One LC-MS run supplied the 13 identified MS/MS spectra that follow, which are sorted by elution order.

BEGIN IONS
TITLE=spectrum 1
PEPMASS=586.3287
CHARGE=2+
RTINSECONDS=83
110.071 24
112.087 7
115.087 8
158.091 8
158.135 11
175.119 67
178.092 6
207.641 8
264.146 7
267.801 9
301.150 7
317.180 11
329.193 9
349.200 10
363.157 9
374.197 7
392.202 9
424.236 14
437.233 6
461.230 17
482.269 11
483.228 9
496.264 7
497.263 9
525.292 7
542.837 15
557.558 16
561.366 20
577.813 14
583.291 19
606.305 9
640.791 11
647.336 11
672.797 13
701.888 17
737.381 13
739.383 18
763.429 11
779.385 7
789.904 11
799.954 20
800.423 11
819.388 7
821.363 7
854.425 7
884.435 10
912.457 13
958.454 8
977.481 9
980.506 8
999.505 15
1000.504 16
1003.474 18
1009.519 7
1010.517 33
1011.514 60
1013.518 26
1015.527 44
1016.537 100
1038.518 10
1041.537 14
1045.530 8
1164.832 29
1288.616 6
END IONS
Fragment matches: 175.119 y1 +R, 496.264 y4 +SPH, 583.291 y5 +S, 763.429 b5, 158.091 y1-NH3, 392.202 y3-NH3, 779.385 y7-NH3, 980.506 b7-NH3, 561.366 a3, 577.813 precursor-NH3^2, 110.071 Imm-H, 112.087 Imm-R-NH3
Top hit: [TMTpro]-ANVSSPHR (0.98)

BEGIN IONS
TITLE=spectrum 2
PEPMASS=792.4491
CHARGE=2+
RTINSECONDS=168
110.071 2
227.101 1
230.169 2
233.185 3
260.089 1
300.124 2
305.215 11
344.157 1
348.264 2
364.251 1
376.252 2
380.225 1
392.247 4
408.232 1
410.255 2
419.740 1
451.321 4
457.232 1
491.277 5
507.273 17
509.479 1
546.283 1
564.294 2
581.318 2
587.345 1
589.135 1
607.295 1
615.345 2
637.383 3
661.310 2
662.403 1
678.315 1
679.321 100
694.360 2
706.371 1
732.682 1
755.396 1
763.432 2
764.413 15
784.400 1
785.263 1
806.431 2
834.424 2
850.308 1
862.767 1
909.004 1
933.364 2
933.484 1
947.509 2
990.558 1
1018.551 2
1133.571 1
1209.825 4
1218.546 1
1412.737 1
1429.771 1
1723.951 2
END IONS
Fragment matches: 451.321 y1 +K[TMTpro], 637.383 y3 +AD, 376.252 b1 +[TMTpro]-A, 491.277 b2 +D, 706.371 b4 +TN, 834.424 b5 +Q, 947.509 b6 +L, 1018.551 b7 +A, 1133.571 b8 +D, 806.431 a5, 990.558 a7, 305.215 intact tag
Top hit: [TMTpro]-ADTNQLADK[TMTpro] (0.90)

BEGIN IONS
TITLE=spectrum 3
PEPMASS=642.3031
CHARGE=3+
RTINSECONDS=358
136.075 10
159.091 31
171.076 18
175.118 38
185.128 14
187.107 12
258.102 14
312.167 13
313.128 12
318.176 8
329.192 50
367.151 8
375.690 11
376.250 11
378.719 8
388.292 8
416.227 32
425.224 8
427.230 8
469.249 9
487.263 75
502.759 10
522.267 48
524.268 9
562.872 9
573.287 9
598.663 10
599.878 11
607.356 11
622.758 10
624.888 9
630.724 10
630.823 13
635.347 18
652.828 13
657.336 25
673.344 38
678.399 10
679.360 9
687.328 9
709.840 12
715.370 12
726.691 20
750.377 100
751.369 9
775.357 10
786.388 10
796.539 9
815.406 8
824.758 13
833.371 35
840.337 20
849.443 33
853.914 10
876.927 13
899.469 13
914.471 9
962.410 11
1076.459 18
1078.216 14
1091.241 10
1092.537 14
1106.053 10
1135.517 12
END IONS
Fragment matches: 175.118 y1 +R, 329.192 y3 +PG, 416.227 y4 +S, 487.263 y5 +A, 673.344 y6 +W, 833.371 y7 +C[Carbamidomethyl], 962.410 y8 +E, 1076.459 y9 +N, 522.267 b2 +[TMTpro]-GC[Carbamidomethyl], 635.347 b3 +I, 750.377 b4 +D, 849.443 b5 +V, 1092.537 b7 +NE, 312.167 y3-NH3, 469.249 y5-H2O, 607.356 a3, 159.091 Imm-W
Top hit: [TMTpro]-GC[Carbamidomethyl]IDVNEC[Carbamidomethyl]WASPGR (0.99)

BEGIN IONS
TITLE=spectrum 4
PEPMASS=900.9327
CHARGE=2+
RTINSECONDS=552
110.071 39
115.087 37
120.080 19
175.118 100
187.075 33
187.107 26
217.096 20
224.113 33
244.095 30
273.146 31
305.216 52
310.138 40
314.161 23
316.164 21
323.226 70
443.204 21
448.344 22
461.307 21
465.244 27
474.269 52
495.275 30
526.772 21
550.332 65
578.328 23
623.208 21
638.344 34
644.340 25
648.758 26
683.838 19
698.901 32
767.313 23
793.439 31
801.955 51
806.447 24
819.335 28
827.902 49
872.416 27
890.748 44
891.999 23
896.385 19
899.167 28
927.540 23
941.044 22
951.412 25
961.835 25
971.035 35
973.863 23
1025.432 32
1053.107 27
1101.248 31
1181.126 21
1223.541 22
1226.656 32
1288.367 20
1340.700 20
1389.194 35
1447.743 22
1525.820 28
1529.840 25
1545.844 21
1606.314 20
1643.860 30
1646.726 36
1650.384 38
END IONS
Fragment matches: 175.118 y1 +R, 474.269 y4 +ALD, 896.385 y7 +FC[Carbamidomethyl]D, 1025.432 y8 +E, 1223.541 y10 +PT, 465.244 b1 +[TMTpro]-C[Carbamidomethyl], 578.328 b2 +L, 550.332 a2, 120.080 Imm-F, 305.216 intact tag
Top hit: [TMTpro]-C[Carbamidomethyl]LPTEFC[Carbamidomethyl]DALDR (0.99)

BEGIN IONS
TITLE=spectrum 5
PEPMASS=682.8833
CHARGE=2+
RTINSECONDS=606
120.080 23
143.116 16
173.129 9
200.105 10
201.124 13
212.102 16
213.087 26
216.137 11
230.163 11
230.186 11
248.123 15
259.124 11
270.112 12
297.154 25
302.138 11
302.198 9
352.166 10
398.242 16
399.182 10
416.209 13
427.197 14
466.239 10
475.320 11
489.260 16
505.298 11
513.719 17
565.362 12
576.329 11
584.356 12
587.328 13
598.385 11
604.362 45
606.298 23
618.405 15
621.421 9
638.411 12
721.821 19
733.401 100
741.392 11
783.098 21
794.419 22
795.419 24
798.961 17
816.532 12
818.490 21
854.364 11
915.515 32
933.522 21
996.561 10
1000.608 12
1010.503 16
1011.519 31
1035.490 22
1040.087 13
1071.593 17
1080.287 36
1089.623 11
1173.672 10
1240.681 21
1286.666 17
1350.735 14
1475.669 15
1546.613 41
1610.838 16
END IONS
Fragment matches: 248.123 y2 +QT, 475.320 b2 +[TMTpro]-GL, 604.362 b3 +E, 733.401 b4 +E, 933.522 b6 +LS, 302.138 y3-NH3, 915.515 b6-H2O
Top hit: [TMTpro]-GLEELSLAQT (0.99)

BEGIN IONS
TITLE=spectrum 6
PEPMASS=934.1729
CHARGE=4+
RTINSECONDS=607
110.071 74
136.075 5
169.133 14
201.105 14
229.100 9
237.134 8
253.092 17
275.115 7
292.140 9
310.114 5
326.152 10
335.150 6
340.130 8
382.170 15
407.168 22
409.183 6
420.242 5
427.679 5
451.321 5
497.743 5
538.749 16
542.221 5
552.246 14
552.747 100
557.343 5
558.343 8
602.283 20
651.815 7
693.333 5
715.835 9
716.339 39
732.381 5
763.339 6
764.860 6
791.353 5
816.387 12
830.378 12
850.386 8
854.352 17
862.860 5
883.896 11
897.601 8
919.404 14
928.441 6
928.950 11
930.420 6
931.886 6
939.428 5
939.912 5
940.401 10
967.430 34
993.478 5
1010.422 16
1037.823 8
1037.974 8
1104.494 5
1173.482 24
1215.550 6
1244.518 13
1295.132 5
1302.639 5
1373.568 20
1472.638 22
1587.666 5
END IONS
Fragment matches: 335.150 y2 +C[Carbamidomethyl]R, 850.386 y6, 1010.422 y7 +C[Carbamidomethyl], 1173.482 y8 +Y, 1244.518 y9 +A, 1373.568 y10 +E, 1472.638 y11 +V, 1587.666 y12 +D, 862.860 y13^2 +H, 939.912 y15^2 +PG, 1037.974 y17^2 +PV, 420.242 b1 +[TMTpro]-D, 854.352 b4 +C[Carbamidomethyl]NC[Carbamidomethyl], 967.430 b5 +L, 1104.494 b6 +H, 552.747 b6^2, 602.283 b7^2 +V, 1302.639 b8 +V, 651.815 b8^2, 716.339 b9^2 +E, 764.860 b10^2 +P, 830.378 b11^2 +M, 928.441 b13^2 +PV, 939.428 a5, 201.105 internal PM-CO, 229.100 internal PM, 237.134 internal HV, 253.092 internal HD, 292.140 internal PGH, 310.114 internal GHD, 326.152 internal PMP, 407.168 internal PGHD, 409.183 internal GHDV, 110.071 Imm-H, 136.075 Imm-Y, 928.950 b13^2 M+1
Top hit: [TMTpro]-DC[Carbamidomethyl]NC[Carbamidomethyl]LHVVEPMPVPGHDVEAYC[Carbamidomethyl]LLC[Carbamidomethyl]EC[Carbamidomethyl]R (0.99)

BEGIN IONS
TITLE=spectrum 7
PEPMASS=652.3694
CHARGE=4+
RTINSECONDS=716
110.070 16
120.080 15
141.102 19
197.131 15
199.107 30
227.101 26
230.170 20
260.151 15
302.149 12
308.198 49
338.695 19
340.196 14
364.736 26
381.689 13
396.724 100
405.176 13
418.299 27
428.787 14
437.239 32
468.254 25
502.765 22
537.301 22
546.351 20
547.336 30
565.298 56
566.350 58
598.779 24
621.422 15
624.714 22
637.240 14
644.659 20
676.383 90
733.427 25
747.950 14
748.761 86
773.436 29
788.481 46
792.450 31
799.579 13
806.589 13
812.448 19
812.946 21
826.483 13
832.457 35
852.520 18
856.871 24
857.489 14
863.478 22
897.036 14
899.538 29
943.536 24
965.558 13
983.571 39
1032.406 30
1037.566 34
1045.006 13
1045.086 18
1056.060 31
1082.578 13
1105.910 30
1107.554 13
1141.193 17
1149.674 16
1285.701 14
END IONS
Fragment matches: 566.350 y2 +DK[TMTpro], 396.724 y4^2 +PE, 863.478 y5 +A, 812.448 y12^2, 418.299 b1 +[TMTpro]-I, 547.336 b2 +E, 676.383 b3 +E, 773.436 b4 +P, 983.571 b6 +PI, 965.558 b6-H2O, 308.198 internal PPI, 437.239 internal EPPI, 565.298 internal PPLEQ, 812.946 y12^2 M+1
Top hit: [TMTpro]-IEEPPIPPLEQPVAPEDK[TMTpro] (0.90)

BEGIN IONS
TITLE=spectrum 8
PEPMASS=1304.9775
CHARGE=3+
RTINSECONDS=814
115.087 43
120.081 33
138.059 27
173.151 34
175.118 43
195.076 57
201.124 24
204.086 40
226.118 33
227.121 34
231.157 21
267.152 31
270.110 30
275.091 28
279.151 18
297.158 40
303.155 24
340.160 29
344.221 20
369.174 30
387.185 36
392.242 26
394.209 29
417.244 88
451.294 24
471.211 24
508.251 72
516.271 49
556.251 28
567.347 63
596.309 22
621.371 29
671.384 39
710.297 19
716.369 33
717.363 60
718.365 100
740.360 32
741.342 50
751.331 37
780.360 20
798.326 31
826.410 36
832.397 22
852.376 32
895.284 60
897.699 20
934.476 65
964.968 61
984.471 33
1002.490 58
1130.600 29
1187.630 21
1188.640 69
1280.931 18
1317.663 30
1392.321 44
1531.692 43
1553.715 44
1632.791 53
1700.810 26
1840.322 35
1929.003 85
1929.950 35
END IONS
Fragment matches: 175.118 y1 +R, 417.244 y3 +IE, 717.363 y5 +HY, 832.397 y6 +D, 1002.490 y8 +GL, 1632.791 y14, 964.968 y17^2 +PQA, 392.242 b1 +[TMTpro]-S, 934.476 b7, 1130.600 b9 +PV, 1187.630 b10 +G, 984.471 y8-H2O, 340.160 internal NPQ, 369.174 internal DPVG, 387.185 internal GESL, 394.209 internal PQAP
Top hit: [TMTpro]-SVGVGDDPVGESLENPQPQAPLGMMTGLDHYIER (0.90)

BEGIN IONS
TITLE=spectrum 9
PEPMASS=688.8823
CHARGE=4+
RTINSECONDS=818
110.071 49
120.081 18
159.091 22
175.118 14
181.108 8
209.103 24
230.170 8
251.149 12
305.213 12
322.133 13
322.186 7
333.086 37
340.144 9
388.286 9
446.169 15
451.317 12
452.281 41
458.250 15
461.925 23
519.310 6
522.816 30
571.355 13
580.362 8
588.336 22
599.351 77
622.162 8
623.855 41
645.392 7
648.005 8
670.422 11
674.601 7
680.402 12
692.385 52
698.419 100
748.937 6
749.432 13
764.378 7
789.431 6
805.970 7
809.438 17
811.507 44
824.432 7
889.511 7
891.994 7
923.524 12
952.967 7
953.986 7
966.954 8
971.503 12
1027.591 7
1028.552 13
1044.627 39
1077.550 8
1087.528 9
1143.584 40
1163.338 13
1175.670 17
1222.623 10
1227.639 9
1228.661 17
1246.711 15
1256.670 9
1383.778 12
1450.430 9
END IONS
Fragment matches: 175.118 y1 +R, 458.250 y3 +PW, 1044.627 y6 +PGK[TMTpro], 522.816 y6^2, 1175.670 y7 +M, 588.336 y7^2, 1246.711 y8 +A, 623.855 y8^2, 1383.778 y9 +H, 692.385 y9^2, 461.925 y9^3, 748.937 y10^2 +I, 971.503 y14^2, 648.005 y14^3, 452.281 b1 +[TMTpro]-F, 599.351 b2 +F, 698.419 b3 +V, 811.507 b4 +L, 1028.552 b6 +C[Carbamidomethyl]G, 1143.584 b7 +D, 1256.670 b8 +L, 789.431 b11^2 +IHA, 1027.591 y6-NH3, 680.402 b3-H2O, 571.355 a2, 670.422 a3, 181.108 internal HA-CO, 209.103 internal HA, 251.149 internal IH, 322.186 internal IHA, 333.086 internal C[Carbamidomethyl]GD, 340.144 internal HAM, 446.169 internal LC[Carbamidomethyl]GD, 110.071 Imm-H, 120.081 Imm-F, 159.091 Imm-W, 305.213 intact tag
Top hit: [TMTpro]-FFVLC[Carbamidomethyl]GDLIHAMPGK[TMTpro]PWR (0.99)

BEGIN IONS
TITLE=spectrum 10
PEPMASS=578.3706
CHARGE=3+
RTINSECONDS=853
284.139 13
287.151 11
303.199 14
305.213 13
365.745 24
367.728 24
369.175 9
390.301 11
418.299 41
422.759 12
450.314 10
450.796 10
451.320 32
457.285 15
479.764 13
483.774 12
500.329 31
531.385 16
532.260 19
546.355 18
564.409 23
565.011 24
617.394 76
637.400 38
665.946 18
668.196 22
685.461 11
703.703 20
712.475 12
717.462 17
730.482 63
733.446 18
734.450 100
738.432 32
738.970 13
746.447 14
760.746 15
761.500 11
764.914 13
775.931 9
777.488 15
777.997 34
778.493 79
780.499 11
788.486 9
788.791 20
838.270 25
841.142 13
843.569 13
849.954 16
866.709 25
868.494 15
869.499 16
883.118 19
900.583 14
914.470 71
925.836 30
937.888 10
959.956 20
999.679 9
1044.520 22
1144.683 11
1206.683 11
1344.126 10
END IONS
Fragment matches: 451.320 y1 +K[TMTpro], 637.400 y2 +W, 734.450 y3 +P, 367.728 y3^2, 418.299 b1 +[TMTpro]-L, 546.355 b2 +Q, 617.394 b3 +A, 730.482 b4 +I, 843.569 b5 +L, 900.583 b6 +G, 712.475 b4-H2O, 390.301 a1, 305.213 intact tag
Top hit: [TMTpro]-LQAILGVPWK[TMTpro] (0.99)

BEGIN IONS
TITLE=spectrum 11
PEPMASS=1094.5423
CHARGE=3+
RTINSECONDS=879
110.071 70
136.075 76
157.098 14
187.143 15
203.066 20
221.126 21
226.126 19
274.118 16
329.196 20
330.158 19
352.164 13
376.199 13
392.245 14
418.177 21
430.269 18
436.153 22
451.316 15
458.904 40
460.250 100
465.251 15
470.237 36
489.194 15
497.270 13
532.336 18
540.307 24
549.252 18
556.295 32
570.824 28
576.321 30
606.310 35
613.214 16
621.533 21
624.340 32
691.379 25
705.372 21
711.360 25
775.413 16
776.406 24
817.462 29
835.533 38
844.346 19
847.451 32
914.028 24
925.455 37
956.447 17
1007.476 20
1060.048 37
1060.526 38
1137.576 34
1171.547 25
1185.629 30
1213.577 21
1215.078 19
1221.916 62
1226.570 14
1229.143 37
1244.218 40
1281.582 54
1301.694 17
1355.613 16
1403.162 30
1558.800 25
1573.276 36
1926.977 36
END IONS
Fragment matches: 460.250 y4, 1301.694 y12, 1558.800 y14 +QE, 1926.977 y18, 606.310 b3 +[TMTpro]-EGD, 705.372 b4 +V, 776.406 b5 +A, 847.451 b6 +A, 1007.476 b7 +C[Carbamidomethyl], 1355.613 b10 +YAN, 497.270 internal PSLAQ, 136.075 Imm-Y
Top hit: [TMTpro]-EGDVAAC[Carbamidomethyl]YANPSLAQEELGWTAALGLDR (0.90)

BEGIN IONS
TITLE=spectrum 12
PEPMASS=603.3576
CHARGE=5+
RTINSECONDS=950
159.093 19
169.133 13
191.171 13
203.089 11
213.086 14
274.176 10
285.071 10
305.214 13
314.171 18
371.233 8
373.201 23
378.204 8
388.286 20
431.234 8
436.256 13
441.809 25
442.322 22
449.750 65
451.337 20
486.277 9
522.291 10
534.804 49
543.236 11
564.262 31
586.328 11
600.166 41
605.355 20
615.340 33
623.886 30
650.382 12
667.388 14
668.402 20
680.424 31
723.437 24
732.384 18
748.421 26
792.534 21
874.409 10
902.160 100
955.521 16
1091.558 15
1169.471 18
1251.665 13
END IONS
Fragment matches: 442.322 y2^2 +K[TMTpro]K[TMTpro], 623.886 y5^2 +DTF, 680.424 y6^2 +L, 668.402 b3 +[TMTpro]-LYS, 955.521 b5 +TW, 650.382 b3-H2O, 1251.665 b9-H2O, 159.093 Imm-W, 305.214 intact tag
Top hit: [TMTpro]-LYSTWIGGSILASLDTFK[TMTpro]K[TMTpro] (0.90)

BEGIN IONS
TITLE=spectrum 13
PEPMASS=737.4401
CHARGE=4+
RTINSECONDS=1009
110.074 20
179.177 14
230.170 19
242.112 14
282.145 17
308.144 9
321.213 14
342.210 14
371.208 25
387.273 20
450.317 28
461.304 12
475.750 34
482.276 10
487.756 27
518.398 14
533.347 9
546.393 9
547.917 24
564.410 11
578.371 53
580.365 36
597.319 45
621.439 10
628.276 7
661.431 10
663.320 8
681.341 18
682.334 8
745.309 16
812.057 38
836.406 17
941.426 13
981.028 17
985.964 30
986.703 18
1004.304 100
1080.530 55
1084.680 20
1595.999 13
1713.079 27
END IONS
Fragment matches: 564.410 y2 +LK[TMTpro], 986.703 y6, 812.057 y9^2 +GFK[TMTpro], 1084.680 y14^2, 682.334 b3 +[TMTpro]-FDD, 836.406 b5 +PG, 1080.530 b7 +LM, 981.028 b12^2, 546.393 y2-H2O
Top hit: [TMTpro]-FDDPGLMLMGFK[TMTpro]PLVLLK[TMTpro] (0.90)

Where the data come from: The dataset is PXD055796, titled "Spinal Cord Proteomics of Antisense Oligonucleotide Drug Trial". The sample was taken from Homo sapiens. Conditions of this sample: run type: fraction series; material: spinal cord tissue; extract: high-pH reversed-phase peptide fraction; fraction: 62. Proteins were proteolysed with trypsin. Fragmentation was carried out by HCD, with Orbitrap Astral as the instrument.